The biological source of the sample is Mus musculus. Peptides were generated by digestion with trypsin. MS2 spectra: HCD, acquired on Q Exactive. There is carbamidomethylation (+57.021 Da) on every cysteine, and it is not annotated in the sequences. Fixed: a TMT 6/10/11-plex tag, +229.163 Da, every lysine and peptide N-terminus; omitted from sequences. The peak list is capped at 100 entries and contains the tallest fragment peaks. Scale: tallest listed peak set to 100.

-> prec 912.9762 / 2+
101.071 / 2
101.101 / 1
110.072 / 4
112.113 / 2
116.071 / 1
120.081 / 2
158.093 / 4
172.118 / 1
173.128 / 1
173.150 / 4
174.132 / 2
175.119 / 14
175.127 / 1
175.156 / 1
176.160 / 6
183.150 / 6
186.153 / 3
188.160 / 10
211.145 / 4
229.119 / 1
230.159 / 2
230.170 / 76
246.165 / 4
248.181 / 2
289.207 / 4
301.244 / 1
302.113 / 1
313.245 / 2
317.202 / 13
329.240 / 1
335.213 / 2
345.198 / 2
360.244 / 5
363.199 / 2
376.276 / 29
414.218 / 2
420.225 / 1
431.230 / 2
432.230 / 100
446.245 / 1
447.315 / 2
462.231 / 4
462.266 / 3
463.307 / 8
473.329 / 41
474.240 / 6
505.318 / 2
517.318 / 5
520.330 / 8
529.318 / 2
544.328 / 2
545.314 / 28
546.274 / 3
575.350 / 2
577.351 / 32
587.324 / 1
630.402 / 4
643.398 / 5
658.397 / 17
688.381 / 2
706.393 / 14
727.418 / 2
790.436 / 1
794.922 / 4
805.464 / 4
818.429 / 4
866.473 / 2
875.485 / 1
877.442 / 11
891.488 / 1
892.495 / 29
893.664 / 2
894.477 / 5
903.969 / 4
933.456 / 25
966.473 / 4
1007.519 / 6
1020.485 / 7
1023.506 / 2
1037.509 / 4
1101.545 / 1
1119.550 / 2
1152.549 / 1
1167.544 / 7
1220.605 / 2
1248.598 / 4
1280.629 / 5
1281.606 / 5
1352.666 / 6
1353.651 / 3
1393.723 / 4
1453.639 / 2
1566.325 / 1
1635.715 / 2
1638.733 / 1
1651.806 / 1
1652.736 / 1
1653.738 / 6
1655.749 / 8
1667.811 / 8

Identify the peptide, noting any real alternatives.
SDILCDSVEGGSK [0.99]

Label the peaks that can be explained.
376.276 -> y1; 463.307 -> y2; 520.330 -> y3; 577.351 -> y4; 706.393 -> y5; 805.464 -> y6; 892.495 -> y7; 1007.519 -> y8; 1167.544 -> y9; 1280.629 -> y10; 1393.723 -> y11; 317.202 -> b1; 432.230 -> b2; 545.314 -> b3; 658.397 -> b4; 818.429 -> b5; 933.456 -> b6; 1020.485 -> b7; 1119.550 -> b8; 1248.598 -> b9; 688.381 -> y5-18; 414.218 -> b2-18; 1101.545 -> b8-18; 289.207 -> a1; 517.318 -> a3; 630.402 -> a4; 790.436 -> a5; 1220.605 -> a9; 903.969 -> precursor-18^2; 229.119 -> int(DI); 230.170 -> whole tag

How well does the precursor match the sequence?
Calculated m/z: 912.9743; error: +2.1 ppm.

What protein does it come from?
Microtubule-associated protein (Map4, A0A0G2JFH2), residues 1009 to 1021.